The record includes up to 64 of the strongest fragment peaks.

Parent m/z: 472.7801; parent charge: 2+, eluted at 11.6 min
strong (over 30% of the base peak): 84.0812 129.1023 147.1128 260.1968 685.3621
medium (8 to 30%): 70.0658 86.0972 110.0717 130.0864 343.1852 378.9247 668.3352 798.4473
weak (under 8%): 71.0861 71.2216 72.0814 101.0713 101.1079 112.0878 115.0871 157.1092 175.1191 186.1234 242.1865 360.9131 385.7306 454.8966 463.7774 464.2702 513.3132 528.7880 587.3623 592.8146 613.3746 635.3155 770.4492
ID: LKRDDGLK (low); alternatively LKRDGDLK (very low); alternatively VSREGGVLK (very low)
Observed mass: 943.546 Da
What each peak is for the first candidate: K-NH3 immonium = 84.0812, L/I immonium = 86.0972, K immonium = 101.1079, R-NH3 immonium = 112.0878, y1-H2O = 129.1023, y1-NH3 = 130.0864, y1 = 147.1128, b2 = 242.1865, y2 = 260.1968, b6^2 = 343.1852, prec-H2O^2 = 463.7774, prec-NH3^2 = 464.2702, b4 = 513.3132, b6-NH3 = 668.3352, b6 = 685.3621, a7 = 770.4492, b7 = 798.4473

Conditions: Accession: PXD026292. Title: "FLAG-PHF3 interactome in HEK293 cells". Sample organism: Homo sapiens. Recorded for this sample: strain: HEK293T; material: cells (anti-FLAG immunoprecipitate); treatment: empty vector control; time: 48 h after transfection; extract: glycine eluate, trypsin digest. Enzymatic digestion was performed using trypsin. Measured on Q Exactive (HCD).